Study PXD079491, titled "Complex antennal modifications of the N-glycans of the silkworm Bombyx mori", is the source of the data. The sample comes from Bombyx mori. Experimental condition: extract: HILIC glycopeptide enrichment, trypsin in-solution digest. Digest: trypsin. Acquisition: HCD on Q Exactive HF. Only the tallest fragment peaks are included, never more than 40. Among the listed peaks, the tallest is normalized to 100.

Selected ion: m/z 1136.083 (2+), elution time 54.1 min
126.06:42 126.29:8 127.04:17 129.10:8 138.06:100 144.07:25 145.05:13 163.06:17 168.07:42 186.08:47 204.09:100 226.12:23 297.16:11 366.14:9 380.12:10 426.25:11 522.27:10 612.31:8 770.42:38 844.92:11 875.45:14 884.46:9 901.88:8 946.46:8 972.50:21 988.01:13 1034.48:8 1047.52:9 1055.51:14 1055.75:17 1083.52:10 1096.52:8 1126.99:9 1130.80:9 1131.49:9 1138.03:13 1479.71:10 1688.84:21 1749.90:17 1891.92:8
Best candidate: APQPQPQQQLEQQPQAQQAK
Assignment confidence: toss-up, 60%
Measured neutral mass: 2270.151 Da
Peaks accounted for:
126.06 42 ?
126.29 8 ?
127.04 17 ?
129.10 8 y1-18
138.06 100 ?
144.07 25 ?
145.05 13 ?
163.06 17 ?
168.07 42 ?
186.08 47 ?
204.09 100 ?
226.12 23 ?
297.16 11 b3
366.14 9 ?
380.12 10 ?
426.25 11 ?
522.27 10 b5
612.31 8 ?
770.42 38 y7
844.92 11 ?
875.45 14 b8
884.46 9 ?
901.88 8 ?
946.46 8 ?
972.50 21 ?
988.01 13 y17^2
1034.48 8 ?
1047.52 9 ?
1055.51 14 ?
1055.75 17 ?
1083.52 10 ?
1096.52 8 ?
1126.99 9 ?
1130.80 9 ?
1131.49 9 ?
1138.03 13 ?
1479.71 10 ?
1688.84 21 ?
1749.90 17 y15
1891.92 8 ?